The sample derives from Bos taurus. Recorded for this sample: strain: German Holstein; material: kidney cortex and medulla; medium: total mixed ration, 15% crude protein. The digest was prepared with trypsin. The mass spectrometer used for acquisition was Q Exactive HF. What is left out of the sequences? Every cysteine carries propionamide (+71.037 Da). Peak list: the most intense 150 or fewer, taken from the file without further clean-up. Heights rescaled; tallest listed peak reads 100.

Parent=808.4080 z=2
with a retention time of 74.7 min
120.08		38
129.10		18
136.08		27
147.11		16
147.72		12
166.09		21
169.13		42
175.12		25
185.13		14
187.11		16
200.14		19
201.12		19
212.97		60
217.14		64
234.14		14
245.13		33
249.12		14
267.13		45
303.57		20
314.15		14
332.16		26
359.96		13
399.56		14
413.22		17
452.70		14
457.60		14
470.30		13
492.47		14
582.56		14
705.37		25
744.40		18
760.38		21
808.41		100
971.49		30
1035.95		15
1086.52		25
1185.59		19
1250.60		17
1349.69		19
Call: IMSVVDPNHSGLVTF (prob. 99%)
Modifications: none
Elemental formula: C72H114N18O22S
Monoisotopic mass: 1614.8076 Da
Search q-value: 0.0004
From protein: Alpha-actinin-4 (ACTN4, A5D7D1)
Residues: 814-828
Taxon: Bos taurus
Measured neutral mass: 1614.801 Da
Order taken from the database: I1-M2, P7-V13
Identified fragments: 166.09 y1, 267.13 y2, 971.49 y9, 1086.52 y10, 1185.59 y11, 245.13 b2, 332.16 b3, 1349.69 b13, 249.12 y2-18, 314.15 b3-18, 413.22 b4-18, 217.14 a2, 808.41 prec^2+, 187.11 int. SV, 201.12 int. VT, 120.08 immonium F